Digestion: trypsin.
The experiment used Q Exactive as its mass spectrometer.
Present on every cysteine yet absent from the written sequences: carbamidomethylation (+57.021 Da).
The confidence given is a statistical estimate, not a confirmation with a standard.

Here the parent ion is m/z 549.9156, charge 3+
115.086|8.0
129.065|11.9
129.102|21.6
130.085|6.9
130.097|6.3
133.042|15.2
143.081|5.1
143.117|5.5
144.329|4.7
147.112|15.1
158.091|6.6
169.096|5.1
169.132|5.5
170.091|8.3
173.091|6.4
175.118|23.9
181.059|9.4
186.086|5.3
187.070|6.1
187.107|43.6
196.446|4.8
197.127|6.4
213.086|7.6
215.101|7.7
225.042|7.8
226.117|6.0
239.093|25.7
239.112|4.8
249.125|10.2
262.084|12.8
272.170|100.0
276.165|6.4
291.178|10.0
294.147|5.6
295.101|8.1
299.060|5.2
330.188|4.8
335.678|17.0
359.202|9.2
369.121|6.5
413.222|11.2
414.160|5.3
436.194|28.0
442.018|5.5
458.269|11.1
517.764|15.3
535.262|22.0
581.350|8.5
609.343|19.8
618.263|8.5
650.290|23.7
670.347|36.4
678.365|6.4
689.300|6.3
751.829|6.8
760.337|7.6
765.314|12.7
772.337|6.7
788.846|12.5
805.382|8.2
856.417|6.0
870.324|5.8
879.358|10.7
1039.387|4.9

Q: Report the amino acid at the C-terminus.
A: Arginine, i.e. R.

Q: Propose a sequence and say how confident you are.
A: AGQRPVCNDDVCTR
Probability: 0.99

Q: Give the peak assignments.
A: [(436.194, "y3"), (175.118, "y1"), (650.290, "y5"), (535.262, "y4"), (609.343, "b6"), (133.042, "imm. C(cam)"), (765.314, "y6"), (788.846, "y13^2"), (129.065, "b2"), (413.222, "b4"), (879.358, "y7"), (581.350, "a6"), (618.263, "y10^2"), (760.337, "y12^2"), (751.829, "y12-17^2"), (158.091, "y1-17"), (276.165, "y2"), (1039.387, "y8"), (239.112, "b3-18")]